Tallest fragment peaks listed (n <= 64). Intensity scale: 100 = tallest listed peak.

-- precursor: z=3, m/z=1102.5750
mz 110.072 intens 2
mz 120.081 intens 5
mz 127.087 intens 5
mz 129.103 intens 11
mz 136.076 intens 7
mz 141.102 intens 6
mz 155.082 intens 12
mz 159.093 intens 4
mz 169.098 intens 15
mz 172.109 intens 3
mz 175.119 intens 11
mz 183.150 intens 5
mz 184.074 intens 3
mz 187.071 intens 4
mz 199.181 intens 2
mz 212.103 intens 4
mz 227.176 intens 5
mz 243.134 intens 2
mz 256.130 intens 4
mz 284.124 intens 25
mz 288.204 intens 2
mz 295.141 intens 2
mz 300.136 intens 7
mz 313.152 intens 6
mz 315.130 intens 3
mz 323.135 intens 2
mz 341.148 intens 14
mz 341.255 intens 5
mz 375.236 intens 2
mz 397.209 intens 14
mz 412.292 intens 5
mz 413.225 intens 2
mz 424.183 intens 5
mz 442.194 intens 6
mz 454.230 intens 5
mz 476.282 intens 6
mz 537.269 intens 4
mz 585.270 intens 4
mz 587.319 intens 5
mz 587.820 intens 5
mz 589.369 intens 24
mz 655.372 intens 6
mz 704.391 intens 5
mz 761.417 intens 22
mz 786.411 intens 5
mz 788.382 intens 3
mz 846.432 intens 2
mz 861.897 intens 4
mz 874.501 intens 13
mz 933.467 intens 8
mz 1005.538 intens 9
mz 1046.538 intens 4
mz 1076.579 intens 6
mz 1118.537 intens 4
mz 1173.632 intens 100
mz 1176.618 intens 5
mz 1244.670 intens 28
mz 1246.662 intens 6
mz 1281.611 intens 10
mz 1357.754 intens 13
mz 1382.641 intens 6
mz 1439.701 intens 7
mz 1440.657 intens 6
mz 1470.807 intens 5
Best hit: KLVAGGEMGSSTYTGPGELLLAPAMLGDITSLR
Match probability: 99%
Modified residues: none
Molecular formula: C144H241N37O47S2
Theoretical neutral mass: 3304.7047 Da
Precursor error: -0.5 ppm
Intensity explained: 82%
Bond coverage: 21 of 32
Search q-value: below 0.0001
Source protein: Altered inheritance of mitochondria protein 24, mitochondrial (NCU04645, Q1K6G9)
Protein positions: 278-310
Residues the ladder does not order: K1-V3, G5-E7, G9-T12, T14-G15, P16-E18
Ion assignments: 127.087 internal GP-CO; 136.076 imm(Y); 141.102 internal AP-CO; 155.082 internal GP; 169.098 internal AP; 175.119 y1; 187.071 internal GE; 199.181 internal LL-CO; 212.103 internal GPG; 227.176 internal LL; 243.134 internal EL; 256.130 internal TGP; 284.124 internal PGE; 288.204 y2; 300.136 internal PAM; 313.152 internal TGPG; 315.130 internal AGGE; 341.148 internal GPGE; 341.255 b3; 375.236 y3; 397.209 internal PGEL; 412.292 b4; 413.225 b9-H2O(2+); 476.282 y4; 585.270 internal PAMLGD; 587.319 y11(2+); 587.820 y11(2+) iso1; 589.369 y5; 655.372 b7; 704.391 y6; 761.417 y7; 786.411 b8; 788.382 b17-H2O(2+); 861.897 b18(2+); 874.501 y8; 1005.538 y9; 1076.579 y10; 1118.537 b12; 1173.632 y11; 1244.670 y12; 1281.611 b13; 1357.754 y13; 1439.701 b15

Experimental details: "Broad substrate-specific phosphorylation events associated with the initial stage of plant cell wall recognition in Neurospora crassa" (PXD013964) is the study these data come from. This sample is of Neurospora crassa origin. Recorded for this sample: strain: FGSC 2489; genotype: wild type; medium: Vogel's salts, pre-grown on 2% sucrose; treatment: cellobiose; dose: 0.5%; time: 2 minute. The proteins were cleaved with trypsin. The instrument used was Q Exactive.